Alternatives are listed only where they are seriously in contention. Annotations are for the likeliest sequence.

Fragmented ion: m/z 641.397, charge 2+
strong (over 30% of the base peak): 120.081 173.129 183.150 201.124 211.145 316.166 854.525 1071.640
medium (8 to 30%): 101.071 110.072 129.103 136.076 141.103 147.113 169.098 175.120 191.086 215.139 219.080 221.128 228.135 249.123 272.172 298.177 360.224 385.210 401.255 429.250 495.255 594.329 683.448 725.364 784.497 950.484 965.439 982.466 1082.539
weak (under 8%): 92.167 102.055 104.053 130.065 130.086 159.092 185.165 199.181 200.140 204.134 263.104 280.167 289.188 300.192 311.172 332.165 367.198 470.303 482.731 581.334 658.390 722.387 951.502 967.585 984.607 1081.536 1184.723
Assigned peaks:
- 147.113: y1
- 289.188: y3
- 360.224: y4
- 683.448: y7
- 784.497: y8
- 984.607: y10
- 1071.640: y11
- 1184.723: y12
- 211.145: b2
- 298.177: b3
- 385.210: b4
- 129.103: y1-18
- 130.086: y1-17
- 200.140: y2-18
- 201.124: y2-17
- 967.585: y10-17
- 280.167: b3-18
- 367.198: b4-18
- 581.334: b6-18
- 183.150: a2
Proposed sequence: PLSSLTPLIAAAK
How sure: 0.99
Close rivals: none in contention
PTMs: none; Elemental formula: C59H104N14O17; Intensity explained: 40%; Bond coverage: 9 of 12; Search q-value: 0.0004; Protein: non-specific serine/threonine protein kinase (Pak1, G5E884); Protein positions: 525-537; Taxon: Mus musculus; Precursor neutral mass: 1280.779 Da

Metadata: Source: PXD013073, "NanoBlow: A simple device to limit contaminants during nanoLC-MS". The sample was taken from Mus musculus. Recorded for this sample: material: brain tryptic digest; dose: 100 ng peptide injected. The peptides result from digestion with trypsin. Which instrument and fragmentation? Q Exactive and HCD.